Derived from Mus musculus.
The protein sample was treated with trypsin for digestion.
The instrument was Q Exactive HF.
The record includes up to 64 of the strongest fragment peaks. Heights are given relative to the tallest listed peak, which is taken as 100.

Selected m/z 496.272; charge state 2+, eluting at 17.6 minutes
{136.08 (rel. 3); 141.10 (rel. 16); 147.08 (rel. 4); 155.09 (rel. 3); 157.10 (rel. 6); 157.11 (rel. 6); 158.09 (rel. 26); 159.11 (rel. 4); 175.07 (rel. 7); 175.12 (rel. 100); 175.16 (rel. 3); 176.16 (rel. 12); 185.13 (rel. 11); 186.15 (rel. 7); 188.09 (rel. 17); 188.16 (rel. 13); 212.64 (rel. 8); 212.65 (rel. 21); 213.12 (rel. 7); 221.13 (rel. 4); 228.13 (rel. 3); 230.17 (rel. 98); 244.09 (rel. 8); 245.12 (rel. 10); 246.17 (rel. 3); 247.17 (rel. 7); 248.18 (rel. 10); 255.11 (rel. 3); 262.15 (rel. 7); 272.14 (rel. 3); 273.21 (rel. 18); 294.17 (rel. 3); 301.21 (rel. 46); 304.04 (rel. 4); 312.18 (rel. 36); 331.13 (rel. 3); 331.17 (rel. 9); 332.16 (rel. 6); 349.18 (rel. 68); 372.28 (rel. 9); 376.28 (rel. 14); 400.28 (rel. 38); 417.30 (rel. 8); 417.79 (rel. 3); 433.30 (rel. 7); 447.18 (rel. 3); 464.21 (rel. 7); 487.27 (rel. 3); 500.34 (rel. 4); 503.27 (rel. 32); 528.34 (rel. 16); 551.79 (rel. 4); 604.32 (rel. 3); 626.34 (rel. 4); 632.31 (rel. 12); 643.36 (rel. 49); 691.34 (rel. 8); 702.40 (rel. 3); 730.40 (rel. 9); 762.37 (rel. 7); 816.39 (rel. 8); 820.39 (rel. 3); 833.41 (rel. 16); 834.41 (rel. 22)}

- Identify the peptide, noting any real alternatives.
  [+229.1629]-AVQN[+0.9840]SSR 99%

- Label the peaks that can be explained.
  147.08  int(SS-CO)
157.11  y1-H2O
158.09  y1-NH3
175.07  int(SS)
175.12  y1
228.13  int(VQ)
230.17  cleaved tag
244.09  int(QN[+0.9840])
245.12  y2-NH3
262.15  y2
273.21  a1
301.21  b1
331.13  int(QN[+0.9840]S)
331.17  y3-H2O
332.16  y3-NH3
349.18  y3
372.28  a2
400.28  b2
447.18  y4-NH3
464.21  y4
487.27  precursor-H2O++
500.34  a3
528.34  b3
626.34  b4-NH3
643.36  b4
691.34  y6
702.40  a5
730.40  b5